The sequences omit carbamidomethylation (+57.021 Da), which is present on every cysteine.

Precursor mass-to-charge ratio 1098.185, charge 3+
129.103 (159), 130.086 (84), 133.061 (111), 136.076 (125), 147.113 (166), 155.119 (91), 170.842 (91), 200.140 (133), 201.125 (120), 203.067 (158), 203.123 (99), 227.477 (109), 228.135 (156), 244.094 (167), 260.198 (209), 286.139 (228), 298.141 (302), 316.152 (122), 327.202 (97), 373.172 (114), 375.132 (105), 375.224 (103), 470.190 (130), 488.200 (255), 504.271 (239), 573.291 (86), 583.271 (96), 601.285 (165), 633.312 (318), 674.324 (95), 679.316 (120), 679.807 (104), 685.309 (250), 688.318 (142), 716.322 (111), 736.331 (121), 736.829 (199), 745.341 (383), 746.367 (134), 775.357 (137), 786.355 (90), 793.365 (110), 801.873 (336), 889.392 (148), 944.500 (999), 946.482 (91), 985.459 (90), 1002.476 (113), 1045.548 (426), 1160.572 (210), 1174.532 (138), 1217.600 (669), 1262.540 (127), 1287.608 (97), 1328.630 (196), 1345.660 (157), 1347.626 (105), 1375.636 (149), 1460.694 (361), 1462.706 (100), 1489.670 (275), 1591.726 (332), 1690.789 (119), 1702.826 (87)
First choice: DSLGDIDSEKDSLNIVMDQGDTPTLEEDLK (prob. 99%)
Mods: none
Theoretical neutral mass: 3291.5188 Da
Bond coverage: 22 of 29
Organism: Homo sapiens
Measured neutral mass: 3291.533 Da
Peak labels:
y1: 147.113
y2: 260.198
y3: 375.224
y4: 504.271
y5: 633.312
y8: 944.500
y9: 1045.548
y10: 1160.572
y11: 1217.600
y12: 1345.660
y13: 1460.694
y14: 1591.726
y15: 1690.789
b2: 203.067
b3: 316.152
b4: 373.172
b5: 488.200
b6: 601.285
b7: 716.322
b12: 1262.540
b13: 1375.636
b13(2+): 688.318
b14: 1489.670
b14(2+): 745.341
b15(2+): 801.873
y1-18: 129.103
y1-17: 130.086
y12-17: 1328.630
b3-18: 298.141
b5-18: 470.190
b6-18: 583.271
b13-18(2+): 679.316
b13-17(2+): 679.807
b14-18(2+): 736.331
b14-17(2+): 736.829
b15-17(2+): 793.365
a6: 573.291
a13: 1347.626
internal LN-28: 200.140
internal SL: 201.125
internal LN: 228.135
internal DQ: 244.094
internal LGD: 286.139
internal NIV: 327.202
internal PTLEED: 685.309

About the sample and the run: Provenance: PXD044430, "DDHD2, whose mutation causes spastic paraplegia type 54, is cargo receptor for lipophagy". Sample: Homo sapiens. Digestion was done with trypsin. Instrument: Orbitrap Fusion Lumos, HCD.